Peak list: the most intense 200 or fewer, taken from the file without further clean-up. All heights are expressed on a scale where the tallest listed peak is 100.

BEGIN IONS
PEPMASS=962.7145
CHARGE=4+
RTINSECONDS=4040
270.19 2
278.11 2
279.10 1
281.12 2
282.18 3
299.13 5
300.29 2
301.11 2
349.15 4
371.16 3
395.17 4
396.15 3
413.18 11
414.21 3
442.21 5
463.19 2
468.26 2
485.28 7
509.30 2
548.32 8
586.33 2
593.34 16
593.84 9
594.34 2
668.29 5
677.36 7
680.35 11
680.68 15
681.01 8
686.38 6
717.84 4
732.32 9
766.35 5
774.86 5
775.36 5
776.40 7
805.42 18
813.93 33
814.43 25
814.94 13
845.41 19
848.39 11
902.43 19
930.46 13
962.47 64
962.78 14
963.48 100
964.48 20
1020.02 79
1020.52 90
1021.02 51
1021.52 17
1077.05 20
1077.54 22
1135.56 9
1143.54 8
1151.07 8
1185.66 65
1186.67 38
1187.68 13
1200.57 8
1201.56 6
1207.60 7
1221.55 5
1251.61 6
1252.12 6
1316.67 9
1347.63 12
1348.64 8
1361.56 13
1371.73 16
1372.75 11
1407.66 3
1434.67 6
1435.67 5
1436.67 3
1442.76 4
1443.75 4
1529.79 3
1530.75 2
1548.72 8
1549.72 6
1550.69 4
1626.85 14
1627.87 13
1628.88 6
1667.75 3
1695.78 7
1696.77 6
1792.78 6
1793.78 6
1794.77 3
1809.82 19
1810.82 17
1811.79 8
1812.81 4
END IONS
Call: STSGQDRIGPGSGFSNFNPNSNPSAWPALVQEGTSRK 0.99
Chemical formula: C164H251N51O57; Mass error: -0.5 ppm; Bonds covered: 19 of 36; Protein: Trinucleotide repeat-containing gene 6B protein (Tnrc6b, Q8BKI2); Protein positions: 323-359; Measured neutral mass: 3846.829 Da; Residues whose order the peaks leave open: S1-R7, P10-S12, P19-N22, P27-A28, L29-V30, G33-K37
Explained peaks:
270.19  internal RI
281.12  internal PNS-H2O
282.18  internal PAL
299.13  internal PNS
301.11  internal GQD
349.15  internal FSN
413.18  internal NPNS
442.21  internal PSAW
463.19  internal SNFN
509.30  y9++
548.32  y5+
593.34  y11++
593.84  y11++ iso1
594.34  y11++ iso2
677.36  y6+
680.35  y19+++
680.68  y19+++ iso1
681.01  y19+++ iso2
686.38  y12++
717.84  b15++
732.32  b7+
766.35  b16-NH3++
774.86  b16++
775.36  b16++ iso1
805.42  y7+
813.93  y15++
814.43  y15++ iso1
814.94  y15++ iso2
845.41  b8+
848.39  b17++
902.43  b9+
1020.02  y19++
1020.52  y19++ iso1
1021.02  y19++ iso2
1021.52  y19++ iso3
1077.05  y20++
1077.54  y20++ iso1
1143.54  b12+
1185.66  y11+
1186.67  y11+ iso1
1187.68  y11+ iso2
1200.57  b13+
1207.60  y22++
1347.63  b14+
1348.64  b14+ iso1
1371.73  y12+
1407.66  b28-NH3++
1434.67  b15+
1435.67  b15+ iso1
1436.67  b15+ iso2
1442.76  y13+
1443.75  y13+ iso1
1529.79  y14+
1548.72  b16+
1549.72  b16+ iso1
1626.85  y15+
1627.87  y15+ iso1
1628.88  y15+ iso2
1695.78  b17+
1696.77  b17+ iso1
1792.78  b18-NH3+
1793.78  b18-NH3+ iso1
1794.77  b18-NH3+ iso2
1809.82  b18+
1810.82  b18+ iso1

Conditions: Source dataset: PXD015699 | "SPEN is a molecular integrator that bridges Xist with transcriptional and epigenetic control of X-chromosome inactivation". This one is from Mus musculus. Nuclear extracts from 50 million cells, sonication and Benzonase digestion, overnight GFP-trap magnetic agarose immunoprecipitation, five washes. Conditions of this sample: material: nuclear extract; extract: GFP-trap immunoprecipitate. The peptides result from digestion with trypsin. Mass spectrometer Q Exactive HF-X, fragmentation HCD.